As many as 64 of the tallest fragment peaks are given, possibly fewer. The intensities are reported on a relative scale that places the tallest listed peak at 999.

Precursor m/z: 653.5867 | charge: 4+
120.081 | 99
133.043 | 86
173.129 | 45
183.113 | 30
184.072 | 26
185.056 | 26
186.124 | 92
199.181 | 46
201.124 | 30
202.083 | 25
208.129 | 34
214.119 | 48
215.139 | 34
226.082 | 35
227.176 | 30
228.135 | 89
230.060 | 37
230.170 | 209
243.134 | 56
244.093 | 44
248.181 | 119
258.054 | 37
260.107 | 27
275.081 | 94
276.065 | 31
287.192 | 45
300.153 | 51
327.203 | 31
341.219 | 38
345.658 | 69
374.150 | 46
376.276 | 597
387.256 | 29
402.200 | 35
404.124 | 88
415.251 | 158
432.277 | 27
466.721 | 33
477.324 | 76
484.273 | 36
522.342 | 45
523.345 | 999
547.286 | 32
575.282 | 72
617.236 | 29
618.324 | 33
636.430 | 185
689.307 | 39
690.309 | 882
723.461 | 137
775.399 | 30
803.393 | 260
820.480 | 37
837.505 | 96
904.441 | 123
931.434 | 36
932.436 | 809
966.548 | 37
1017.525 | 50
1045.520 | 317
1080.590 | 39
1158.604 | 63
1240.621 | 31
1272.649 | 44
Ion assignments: 523.35 -> y2, 690.31 -> b4, 932.44 -> b6, 376.28 -> y1, 1045.52 -> b7, 803.39 -> b5, 230.17 -> whole tag, 636.43 -> y3, 415.25 -> b2, 723.46 -> y4, 904.44 -> a6, 120.08 -> immonium F, 837.51 -> y5, 275.08 -> internal-C(+57.02)N, 186.12 -> internal-NV-CO, 228.14 -> internal-IN, 404.12 -> internal-QC(+57.02)D, 133.04 -> immonium C(cam), 575.28 -> b3, 1158.60 -> b8, 243.13 -> internal-LE, 1017.53 -> a7, 214.12 -> internal-NV, 199.18 -> internal-LI-CO, 374.15 -> internal-NVC(+57.02), 287.19 -> b1, 173.13 -> internal-SL-CO, 244.09 -> internal-NE, 1272.65 -> b9, 1080.59 -> y7, 341.22 -> internal-LIN, 820.48 -> y5-NH3, 966.55 -> y6, 226.08 -> internal-NE-H2O, 215.14 -> internal-LE-CO, 547.29 -> a3, 1240.62 -> y8, 327.20 -> internal-INV, 276.07 -> internal-C(+57.02)D, 775.40 -> y11-NH3²⁺, 201.12 -> internal-SL, 227.18 -> internal-LI, 183.11 -> internal-SL-H2O, 387.26 -> a2, 260.11 -> internal-VC(+57.02), 184.07 -> internal-NS-H2O, 202.08 -> internal-NS
Match: (+229.16)-GQC(+57.02)DLELINVC(+57.02)NENSLFK(+229.16)
Confidence: 0.99
Modifications: a TMT 6/10/11-plex tag on the N-terminus, carbamidomethylation on C3, carbamidomethylation on C11 and a TMT 6/10/11-plex tag on K18
Molecular formula: C106[13C]8H185N27[15N]2O36S2
Backbone bonds with an ion: 17 of 17
Protein: Clathrin heavy chain 1 (CLTC, Q00610)
Protein positions: 924-941
Organism: Homo sapiens
Neutral mass: 2610.318 Da
Order not shown by the fragments: none

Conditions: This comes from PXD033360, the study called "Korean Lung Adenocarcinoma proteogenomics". The sample was taken from Homo sapiens. The sample: material: lung tissue; clinical group: never-smoker lung adenocarcinoma without EGFR or ALK alteration; extract: tryptic peptides, high-pH reversed-phase fraction, global proteome; fraction: 13. The digestion used trypsin. The measurements used Q Exactive as the mass spectrometer and HCD for fragmentation.